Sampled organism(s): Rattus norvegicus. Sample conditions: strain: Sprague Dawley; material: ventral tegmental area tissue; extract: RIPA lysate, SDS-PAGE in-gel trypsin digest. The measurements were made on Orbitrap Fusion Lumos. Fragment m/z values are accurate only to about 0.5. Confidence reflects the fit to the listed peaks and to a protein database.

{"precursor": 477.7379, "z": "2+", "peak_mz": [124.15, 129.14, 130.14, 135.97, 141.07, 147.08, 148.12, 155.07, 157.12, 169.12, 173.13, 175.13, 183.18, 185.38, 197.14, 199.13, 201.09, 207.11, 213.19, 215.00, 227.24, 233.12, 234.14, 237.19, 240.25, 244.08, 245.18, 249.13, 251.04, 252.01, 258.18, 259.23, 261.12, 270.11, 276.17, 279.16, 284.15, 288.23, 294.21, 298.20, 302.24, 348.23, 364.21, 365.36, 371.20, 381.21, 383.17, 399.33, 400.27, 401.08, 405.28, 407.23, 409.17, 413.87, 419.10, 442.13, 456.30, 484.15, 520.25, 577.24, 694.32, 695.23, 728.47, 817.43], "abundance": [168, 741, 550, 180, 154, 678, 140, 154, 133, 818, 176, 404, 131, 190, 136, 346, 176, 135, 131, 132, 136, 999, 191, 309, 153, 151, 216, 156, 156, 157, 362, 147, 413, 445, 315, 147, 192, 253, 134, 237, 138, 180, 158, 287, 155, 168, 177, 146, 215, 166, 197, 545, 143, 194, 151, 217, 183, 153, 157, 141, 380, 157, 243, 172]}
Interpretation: M(ox)LSSIMEK (0.99)
Modifications: oxidation on M1
Error: +5.3 ppm
Intensity explained: 31%
Protein: Adenylate kinase isoenzyme 1 (Ak1, P39069)
Protein's organism: Rattus norvegicus
Neutral mass: 953.461 Da
Order not shown by the fragments: M1-L2
Peak assignments:
y1 147.08
y2 276.17
y3 407.23
y4 520.25
y6 694.32
b2 261.12
b3 348.23
y1-H2O 129.14
y2-H2O 258.18
a2 233.12
y6 iso1 695.23